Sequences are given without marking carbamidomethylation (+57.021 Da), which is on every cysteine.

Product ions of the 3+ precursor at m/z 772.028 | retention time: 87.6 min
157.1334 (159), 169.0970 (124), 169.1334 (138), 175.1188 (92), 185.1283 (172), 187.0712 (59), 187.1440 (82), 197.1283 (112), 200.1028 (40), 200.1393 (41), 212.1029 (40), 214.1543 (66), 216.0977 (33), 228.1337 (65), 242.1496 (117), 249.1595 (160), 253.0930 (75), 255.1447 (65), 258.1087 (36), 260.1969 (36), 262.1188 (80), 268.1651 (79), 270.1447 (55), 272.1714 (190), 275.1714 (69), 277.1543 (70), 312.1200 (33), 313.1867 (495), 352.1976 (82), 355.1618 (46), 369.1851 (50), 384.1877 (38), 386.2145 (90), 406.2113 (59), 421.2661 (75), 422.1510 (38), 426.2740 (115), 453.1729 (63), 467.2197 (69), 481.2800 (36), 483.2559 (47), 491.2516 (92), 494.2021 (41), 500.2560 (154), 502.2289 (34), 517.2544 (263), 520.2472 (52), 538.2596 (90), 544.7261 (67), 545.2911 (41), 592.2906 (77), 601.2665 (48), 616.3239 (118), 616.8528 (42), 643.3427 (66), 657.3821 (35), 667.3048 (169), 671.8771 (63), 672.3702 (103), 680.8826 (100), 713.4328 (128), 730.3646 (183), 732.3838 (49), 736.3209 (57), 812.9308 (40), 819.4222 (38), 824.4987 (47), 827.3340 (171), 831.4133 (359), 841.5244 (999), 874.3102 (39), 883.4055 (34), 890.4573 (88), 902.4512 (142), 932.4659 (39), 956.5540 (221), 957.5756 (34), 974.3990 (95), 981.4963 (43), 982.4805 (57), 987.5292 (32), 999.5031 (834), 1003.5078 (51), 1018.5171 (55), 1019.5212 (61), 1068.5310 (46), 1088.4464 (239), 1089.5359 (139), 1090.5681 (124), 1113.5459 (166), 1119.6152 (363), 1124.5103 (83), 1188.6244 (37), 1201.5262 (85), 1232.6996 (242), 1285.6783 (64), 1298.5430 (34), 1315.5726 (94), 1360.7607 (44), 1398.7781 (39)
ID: TIHDAECFNLNPATNVMNPR, 0.99
Chemical formula: C97H152N30O32S2
Calculated monoisotopic mass: 2313.0630 Da
Explained intensity: 47%
Bonds covered: 17 of 19
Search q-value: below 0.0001
Protein: Serine hydroxymethyltransferase (glyA-3, Q5LMN4)
Position in protein: 37-56
Organism: Ruegeria pomeroyi
Measured neutral mass: 2313.062 Da
Assignments:
* 999.5031 = y9
* 831.4133 = y7
* 517.2544 = y4
* 1088.4464 = b9
* 272.1714 = y2
* 730.3646 = y6
* 827.3340 = b7
* 667.3048 = b6
* 1113.5459 = y10
* 500.2560 = y9++
* 902.4512 = y8
* 169.0970 = PA internal
* 616.3239 = y5
* 197.1283 = b2-H2O
* 974.3990 = b8
* 1315.5726 = b11
* 175.1188 = y1
* 491.2516 = y9-H2O++
* 386.2145 = y3
* 538.2596 = b5
* 1201.5262 = b10
* 187.1440 = a2
* 352.1976 = b3
* 262.1188 = FN internal
* 253.0930 = HD internal
* 467.2197 = b4
* 544.7261 = b9++
* 255.1447 = y2-NH3
* 228.1337 = NL internal
* 453.1729 = HDAE internal
* 187.0712 = DA internal
* 982.4805 = y9-NH3
* 270.1447 = PAT internal
* 520.2472 = b5-H2O
* 369.1851 = y3-NH3
* 601.2665 = b10++
* 483.2559 = PATNV internal
* 981.4963 = y9-H2O
* 200.1393 = NL-CO internal
* 212.1029 = NP internal
* 384.1877 = NPAT internal
* 422.1510 = CFN internal
* 1298.5430 = b11-NH3
* 216.0977 = TN internal
Probable co-eluting peptide: ALQLYDPSLRGALK, charge 2, m/z 772.94; its peaks: b2 185.1283, y2 260.1969, b3 313.1867, b4 426.2740, y8 841.5244, y9 956.5540, y10 1119.6152, y11 1232.6996, y12 1360.7607, b13 1398.7781

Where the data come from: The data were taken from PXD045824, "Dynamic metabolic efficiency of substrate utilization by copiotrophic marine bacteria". The study covers Alteromonas macleodii and Ruegeria pomeroyi DSS-3. The sample: strain: DSS-3; material: cells; medium: glucose + acetate. Protease for the digest: trypsin. Instrument of acquisition: Orbitrap Fusion.